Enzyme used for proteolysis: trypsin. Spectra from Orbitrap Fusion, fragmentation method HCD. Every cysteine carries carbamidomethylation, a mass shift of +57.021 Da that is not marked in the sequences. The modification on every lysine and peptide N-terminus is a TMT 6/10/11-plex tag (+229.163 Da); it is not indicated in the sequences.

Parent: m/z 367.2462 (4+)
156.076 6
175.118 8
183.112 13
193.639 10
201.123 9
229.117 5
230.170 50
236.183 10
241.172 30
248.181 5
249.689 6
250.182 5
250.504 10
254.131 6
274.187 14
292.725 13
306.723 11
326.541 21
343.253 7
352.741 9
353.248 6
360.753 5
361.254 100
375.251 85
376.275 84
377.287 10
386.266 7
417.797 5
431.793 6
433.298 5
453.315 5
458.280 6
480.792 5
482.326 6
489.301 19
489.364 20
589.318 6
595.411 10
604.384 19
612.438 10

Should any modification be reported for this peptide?
No, nothing to report.

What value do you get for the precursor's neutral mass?
A neutral mass of 1464.956 Da follows from (m/z − 1.00728) × 4.

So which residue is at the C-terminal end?
Residue: lysine (K).

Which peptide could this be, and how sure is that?
#1 RIIHLDLK: 99%

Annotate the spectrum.
376.275 y1 +K, 489.364 y2 +L, 604.384 y3 +D, 386.266 b1 +R, 193.639 b1++, 250.182 b2++ +I, 612.438 b3 +I, 306.723 b3++, 375.251 b4++ +H, 250.504 b4+++, 431.793 b5++ +L, 326.541 b6+++ +D, 482.326 b2-NH3, 595.411 b3-NH3, 480.792 b6-NH3++, 201.123 internal LD-CO, 229.117 internal LD, 230.170 cleaved tag

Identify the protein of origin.
GTP-binding protein 10 (GTPBP10, A4D1E9), residues 139 to 146.

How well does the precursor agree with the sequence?
The calculated value is m/z 367.2459, and the resulting error is +0.7 ppm.